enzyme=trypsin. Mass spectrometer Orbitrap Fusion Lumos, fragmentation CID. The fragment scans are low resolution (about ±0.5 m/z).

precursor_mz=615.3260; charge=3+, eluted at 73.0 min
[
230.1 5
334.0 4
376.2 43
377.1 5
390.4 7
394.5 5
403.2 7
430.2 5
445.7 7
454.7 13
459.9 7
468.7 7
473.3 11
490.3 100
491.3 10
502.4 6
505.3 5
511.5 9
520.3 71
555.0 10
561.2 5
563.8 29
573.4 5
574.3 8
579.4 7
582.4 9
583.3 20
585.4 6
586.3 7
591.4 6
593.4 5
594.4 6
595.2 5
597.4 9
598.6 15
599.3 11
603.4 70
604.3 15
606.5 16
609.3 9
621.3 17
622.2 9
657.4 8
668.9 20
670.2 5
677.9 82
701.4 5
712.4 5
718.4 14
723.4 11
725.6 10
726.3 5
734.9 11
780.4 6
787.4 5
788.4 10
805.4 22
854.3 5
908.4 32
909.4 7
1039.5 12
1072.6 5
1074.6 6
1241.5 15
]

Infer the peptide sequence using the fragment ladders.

For precursor m/z 615.3260 and charge 3+: neutral mass 1842.956 Da.

y-ion ladder, read starting at the C-terminus, from H2O plus a proton (19.018):
y1 376.2: +357.2 = K(+229.16)
y2 490.3: +114.1 = N
y3 603.4: +113.1 = L/I
y4 718.4: +115.0 = D
y5 805.4: +87.0 = S
Gap between the last y ion and the whole peptide (MH+): 1038.6 = a gap that this step does not resolve

b fragments, read from the N-terminus, starting with one proton (1.007):
b ion 723.4: +722.4 = a gap that this step does not resolve
b ion 780.4: +57.0 = G
b ion 908.4: +128.0 = Q
b ion 1039.5: +131.1 = M
b ion 1241.5: +202.0 = perhaps A + M, or D + S, or T + T (order unknown)
Mass difference, last b ion to MH+ minus H2O: 584.5 = a gap that this step does not resolve

These singly charged ions give only part of the sequence: <722.4>GQMSDLNK[TMT6plex]. Any L could be I.

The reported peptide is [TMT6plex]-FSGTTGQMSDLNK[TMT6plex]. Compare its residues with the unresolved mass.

Gap 722.4 -> [TMT6plex]-FSGTT (722.380)
The whole peptide comes to 1842.955 Da, against 1842.956 measured.

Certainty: 99%
Annotated peaks:
- y1, 376.2
- y5++, 403.2
- b7-H2O++, 445.7
- b7++, 454.7
- y6++, 468.7
- y2-NH3, 473.3
- y2, 490.3
- y2 isotope, 491.3
- b8-H2O++, 511.5
- b8++, 520.3
- b9-H2O++, 555.0
- y8++, 561.2
- b9++, 563.8
- y3-H2O, 585.4
- y3-NH3, 586.3
- y3, 603.4
- precursor-H2O+++, 609.3
- b10++, 621.3
- b11-H2O++, 668.9
- b11++, 677.9
- y4-NH3, 701.4
- y4, 718.4
- b5, 723.4
- b12++, 734.9
- b6, 780.4
- y5-H2O, 787.4
- y5-NH3, 788.4
- y5, 805.4
- b7, 908.4
- b7 isotope, 909.4
- b8, 1039.5
- b10, 1241.5